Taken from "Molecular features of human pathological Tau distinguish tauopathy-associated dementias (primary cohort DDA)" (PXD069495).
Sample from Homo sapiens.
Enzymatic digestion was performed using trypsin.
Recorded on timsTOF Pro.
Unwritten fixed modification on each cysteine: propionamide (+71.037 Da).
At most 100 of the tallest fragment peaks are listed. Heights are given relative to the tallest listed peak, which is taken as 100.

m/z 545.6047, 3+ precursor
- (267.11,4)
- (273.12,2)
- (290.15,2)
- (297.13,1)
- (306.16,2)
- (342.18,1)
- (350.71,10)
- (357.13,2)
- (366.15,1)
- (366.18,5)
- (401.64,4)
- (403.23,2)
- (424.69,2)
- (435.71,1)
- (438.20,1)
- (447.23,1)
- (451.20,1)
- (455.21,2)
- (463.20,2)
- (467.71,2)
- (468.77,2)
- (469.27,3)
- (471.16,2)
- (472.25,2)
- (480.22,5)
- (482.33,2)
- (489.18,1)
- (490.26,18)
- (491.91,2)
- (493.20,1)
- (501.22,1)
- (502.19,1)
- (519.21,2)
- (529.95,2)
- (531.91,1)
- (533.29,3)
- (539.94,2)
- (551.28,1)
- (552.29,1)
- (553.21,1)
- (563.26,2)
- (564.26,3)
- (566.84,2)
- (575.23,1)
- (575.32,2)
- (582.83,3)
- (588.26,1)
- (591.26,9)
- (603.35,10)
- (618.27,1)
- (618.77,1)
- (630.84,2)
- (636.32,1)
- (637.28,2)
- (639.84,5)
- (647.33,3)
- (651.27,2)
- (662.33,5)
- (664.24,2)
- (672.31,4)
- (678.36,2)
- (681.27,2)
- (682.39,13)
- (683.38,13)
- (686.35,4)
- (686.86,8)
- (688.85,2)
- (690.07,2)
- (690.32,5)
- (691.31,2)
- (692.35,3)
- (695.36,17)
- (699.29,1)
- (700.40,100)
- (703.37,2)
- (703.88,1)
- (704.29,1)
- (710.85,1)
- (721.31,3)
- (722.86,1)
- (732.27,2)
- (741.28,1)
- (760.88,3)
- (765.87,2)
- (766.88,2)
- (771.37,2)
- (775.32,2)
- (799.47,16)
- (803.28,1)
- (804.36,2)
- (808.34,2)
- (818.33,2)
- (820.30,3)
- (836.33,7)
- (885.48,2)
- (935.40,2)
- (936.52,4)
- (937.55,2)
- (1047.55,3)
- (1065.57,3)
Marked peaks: 290.15 (y2 +DR), 403.23 (y3 +L), 490.26 (y4 +S), 603.35 (y5 +L), 700.40 (y6 +P), 350.71 (y6(2+)), 799.47 (y7 +V), 936.52 (y8 +H), 468.77 (y8(2+)), 1065.57 (y9 +E), 533.29 (y9(2+)), 582.83 (y10(2+) +V), 639.84 (y11(2+) +N), 695.36 (y12(2+) +Q(-17.03)), 760.88 (y13(2+) +M), 357.13 (b3 +NMQ(-17.03)), 471.16 (b4 +N), 699.29 (b6 +VE), 836.33 (b7 +H), 935.40 (b8 +V), 273.12 (y2-17), 472.25 (y4-18), 682.39 (y6-18), 683.38 (y6-17), 1047.55 (y9-18), 630.84 (y11-18(2+)), 686.35 (y12-18(2+)), 686.86 (y12-17(2+)), 553.21 (b5-17), 681.27 (b6-18), 818.33 (b7-18), 564.26 (b10-18(2+)), 808.34 (a7), 267.11 (internal EH), 366.18 (internal VEH), 480.22 (internal NVEH)
Rank 1: NMQ(-17.03)NVEHVPLSLDR [favoured]